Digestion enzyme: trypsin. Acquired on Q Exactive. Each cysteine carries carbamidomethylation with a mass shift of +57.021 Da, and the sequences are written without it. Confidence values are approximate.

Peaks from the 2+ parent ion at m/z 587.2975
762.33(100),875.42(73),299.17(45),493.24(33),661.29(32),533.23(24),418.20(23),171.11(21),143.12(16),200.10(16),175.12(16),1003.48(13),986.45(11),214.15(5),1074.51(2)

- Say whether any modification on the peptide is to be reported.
  No modifications to list.

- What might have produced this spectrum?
  VAQLTQDNER
Conf.: 0.99

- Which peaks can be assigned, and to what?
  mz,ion
175.12,y1 +R
418.20,y3 +NE
533.23,y4 +D
661.29,y5 +Q
762.33,y6 +T
875.42,y7 +L
1003.48,y8 +Q
1074.51,y9 +A
171.11,b2 +VA
299.17,b3 +Q
986.45,y8-NH3
493.24,y8-H2O^2
143.12,a2
200.10,internal-AQ

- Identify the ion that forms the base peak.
  That peak, m/z 762.33, is y6: the last 6 residues (TQDNER), charge 1+.

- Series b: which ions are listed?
  b2 and b3.